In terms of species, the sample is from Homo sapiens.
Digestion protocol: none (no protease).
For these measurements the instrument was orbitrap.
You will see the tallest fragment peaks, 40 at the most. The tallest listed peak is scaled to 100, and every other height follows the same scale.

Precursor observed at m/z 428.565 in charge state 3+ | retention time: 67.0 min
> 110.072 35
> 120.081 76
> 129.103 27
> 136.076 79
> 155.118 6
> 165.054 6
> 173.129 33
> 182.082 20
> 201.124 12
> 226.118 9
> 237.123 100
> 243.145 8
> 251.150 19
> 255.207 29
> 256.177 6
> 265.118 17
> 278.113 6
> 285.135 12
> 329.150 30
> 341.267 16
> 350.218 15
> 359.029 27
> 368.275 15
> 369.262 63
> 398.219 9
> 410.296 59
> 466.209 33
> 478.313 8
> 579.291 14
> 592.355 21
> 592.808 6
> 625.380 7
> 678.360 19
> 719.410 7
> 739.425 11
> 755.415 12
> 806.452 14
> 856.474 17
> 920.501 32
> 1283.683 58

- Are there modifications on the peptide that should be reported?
  Negative.

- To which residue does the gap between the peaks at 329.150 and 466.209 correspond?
  The distance between the peaks is 137.059, which fits the residue mass of histidine (H), 137.059.

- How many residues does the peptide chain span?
  The peptide is 10 residues long.

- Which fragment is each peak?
  182.082 y(1) +Y
329.150 y(2) +F
466.209 y(3) +H
579.291 y(4) +L
678.360 y(5) +V
806.452 y(6) +K
920.501 y(7) +N
592.808 y(9)++ +TY
201.124 b(2) +VT
173.129 a(2)
1283.683 p
237.123 int. TY-CO
243.145 int. NK
251.150 int. LH
265.118 int. TY
278.113 int. YN
285.135 int. HF
350.218 int. VLH
398.219 int. LHF
478.313 int. KVLH
110.072 Imm-H
120.081 Imm-F
136.076 Imm-Y

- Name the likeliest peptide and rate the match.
  * VTYNKVLHFY - secure, 99%

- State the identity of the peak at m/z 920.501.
  The peak at m/z 920.501 is assigned to y(7), which represents the last 7 residues (NKVLHFY), charge 1+.